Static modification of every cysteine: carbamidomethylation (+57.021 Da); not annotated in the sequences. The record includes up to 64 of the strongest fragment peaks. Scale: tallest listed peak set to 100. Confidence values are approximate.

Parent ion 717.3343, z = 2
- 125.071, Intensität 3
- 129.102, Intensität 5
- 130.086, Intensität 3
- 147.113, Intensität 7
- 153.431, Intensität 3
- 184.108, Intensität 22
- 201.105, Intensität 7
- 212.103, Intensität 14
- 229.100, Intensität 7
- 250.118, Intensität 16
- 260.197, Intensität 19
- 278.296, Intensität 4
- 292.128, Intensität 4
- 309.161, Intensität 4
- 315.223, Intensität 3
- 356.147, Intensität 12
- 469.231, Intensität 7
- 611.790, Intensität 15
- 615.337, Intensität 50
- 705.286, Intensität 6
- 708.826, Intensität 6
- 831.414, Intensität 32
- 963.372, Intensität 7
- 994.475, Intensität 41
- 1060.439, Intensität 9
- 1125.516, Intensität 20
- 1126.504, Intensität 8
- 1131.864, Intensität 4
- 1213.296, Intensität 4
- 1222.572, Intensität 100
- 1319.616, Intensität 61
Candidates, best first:
1) NPPMYSEPEEIK - almost certain
Mods: none
Elemental formula: C63H96N14O22S
Theoretical neutral mass: 1432.6544 Da
Matched intensity: 87%
Cleavages seen: 8 of 11
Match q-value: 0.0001
Precursor neutral mass: 1432.654 Da
Order not fixed by the main ion series: S6-E7, P8-E10
Fragment annotation: 129.102 y1-H2O, 130.086 y1-NH3, 147.113 y1, 184.108 a2, 201.105 int. PM-CO, 212.103 b2, 229.100 int. PM, 260.197 y2, 292.128 b3-NH3, 309.161 b3, 356.147 int. EPE, 469.231 int. PEEI, 611.790 y10++, 615.337 y5, 708.826 precursor-NH3++, 831.414 y7, 994.475 y8, 1125.516 y9, 1222.572 y10, 1319.616 y11

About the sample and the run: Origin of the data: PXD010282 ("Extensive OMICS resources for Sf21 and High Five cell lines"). Species in the dataset: Spodoptera frugiperda and Trichoplusia ni. Proteogenomic resource study building genome assemblies and gene predictions for the insect cell lines Sf21 (Spodoptera frugiperda) and High Five (Trichoplusia ni). Deep proteomes of each cell line were acquired to validate predicted genes; there is no experimental treatment. Experimental condition: strain: High Five; material: cells; extract: tryptic peptides, high pH reversed-phase prefractionated; method: MaxQuant Andromeda peak list, HCD FTMS. Digestion enzyme: trypsin. Note that fragments of known charge are reported as if singly charged.